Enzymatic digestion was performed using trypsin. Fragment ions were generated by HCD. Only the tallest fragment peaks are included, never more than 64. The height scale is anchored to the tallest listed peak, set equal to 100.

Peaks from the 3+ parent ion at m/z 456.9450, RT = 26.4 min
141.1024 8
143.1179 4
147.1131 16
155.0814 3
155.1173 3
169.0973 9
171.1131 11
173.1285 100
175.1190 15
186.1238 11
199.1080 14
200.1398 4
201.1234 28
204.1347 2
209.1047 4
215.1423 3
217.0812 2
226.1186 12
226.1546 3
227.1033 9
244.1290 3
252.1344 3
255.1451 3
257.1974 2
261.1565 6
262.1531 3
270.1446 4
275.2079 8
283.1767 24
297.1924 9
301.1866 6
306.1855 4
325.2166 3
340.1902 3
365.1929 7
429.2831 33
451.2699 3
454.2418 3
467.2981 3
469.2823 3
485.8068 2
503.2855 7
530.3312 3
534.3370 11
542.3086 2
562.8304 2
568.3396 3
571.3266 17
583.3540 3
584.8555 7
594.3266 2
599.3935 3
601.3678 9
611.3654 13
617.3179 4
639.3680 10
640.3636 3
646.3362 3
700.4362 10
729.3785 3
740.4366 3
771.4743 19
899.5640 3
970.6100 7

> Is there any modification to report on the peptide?
No, there is none to report.

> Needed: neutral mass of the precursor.
1367.813 Da, the result of (m/z minus 1.00728) times 3.

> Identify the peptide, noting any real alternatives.
TVTPAKAVATPGKK
ID confidence: very high

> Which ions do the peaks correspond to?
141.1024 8 PA-CO internal
143.1179 4 AV-CO internal
147.1131 16 y(1)
155.0814 3 PG internal
155.1173 3 unassigned
169.0973 9 PA internal
171.1131 11 AV internal
173.1285 100 a(2)
175.1190 15 unassigned
186.1238 11 GK internal
199.1080 14 TP internal
200.1398 4 AK internal
201.1234 28 b(2)
204.1347 2 unassigned
209.1047 4 unassigned
215.1423 3 y(4)²⁺
217.0812 2 unassigned
226.1186 12 unassigned
226.1546 3 unassigned
227.1033 9 unassigned
244.1290 3 unassigned
252.1344 3 TPA-H2O internal
255.1451 3 unassigned
257.1974 2 y(2)-H2O
261.1565 6 unassigned
262.1531 3 unassigned
270.1446 4 TPA internal
275.2079 8 y(2)
283.1767 24 PGK internal
297.1924 9 PAK internal
301.1866 6 y(6)²⁺
306.1855 4 unassigned
325.2166 3 unassigned
340.1902 3 unassigned
365.1929 7 unassigned
429.2831 33 y(4)
451.2699 3 precursor-NH3³⁺
454.2418 3 unassigned
467.2981 3 PAKAV internal
469.2823 3 unassigned
485.8068 2 y(10)²⁺
503.2855 7 unassigned
530.3312 3 y(5)
534.3370 11 y(11)²⁺
542.3086 2 unassigned
562.8304 2 unassigned
568.3396 3 unassigned
571.3266 17 unassigned
583.3540 3 y(6)-H2O
584.8555 7 y(12)²⁺
594.3266 2 unassigned
599.3935 3 unassigned
601.3678 9 y(6)
611.3654 13 unassigned
617.3179 4 unassigned
639.3680 10 unassigned
640.3636 3 unassigned
646.3362 3 unassigned
700.4362 10 y(7)
729.3785 3 unassigned
740.4366 3 unassigned
771.4743 19 y(8)
899.5640 3 y(9)
970.6100 7 y(10)

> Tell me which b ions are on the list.
b2.

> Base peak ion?
The peak at m/z 173.1285 belongs to a(2), i.e. the first 2 residues (TV), charge 1+, minus CO.